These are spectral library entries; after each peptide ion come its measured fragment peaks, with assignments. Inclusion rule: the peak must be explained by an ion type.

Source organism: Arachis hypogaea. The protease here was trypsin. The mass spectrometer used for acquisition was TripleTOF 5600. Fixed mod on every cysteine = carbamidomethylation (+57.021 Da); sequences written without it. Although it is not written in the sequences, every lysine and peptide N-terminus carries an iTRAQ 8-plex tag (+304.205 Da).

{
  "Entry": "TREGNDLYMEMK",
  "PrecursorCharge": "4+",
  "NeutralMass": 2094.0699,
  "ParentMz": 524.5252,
  "mz": [977.499,136.077,451.320,1090.579,1253.641,582.352,104.054,862.468,711.408,1225.654,305.213,959.473,102.055,1384.685],
  "intensity": [100,37,31,26,15,9,8,4,4,4,3,3,3,3],
  "assignment": ["b6","immonium Y","y1","b7","b8","y2","immonium M","b5","y3","a8","whole tag","b6-H2O","immonium E","b9"]
}
Match confidence: very strong, 99%

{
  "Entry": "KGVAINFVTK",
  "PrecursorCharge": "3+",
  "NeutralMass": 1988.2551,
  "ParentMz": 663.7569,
  "mz": [451.315,552.369,964.627,865.606,397.765,912.542,447.312,1077.725],
  "intensity": [100,47,38,27,25,24,23,21],
  "assignment": ["y1","y2","b4","a3","b2++","y5","b3++","b5"]
}
Match confidence: very strong, 99%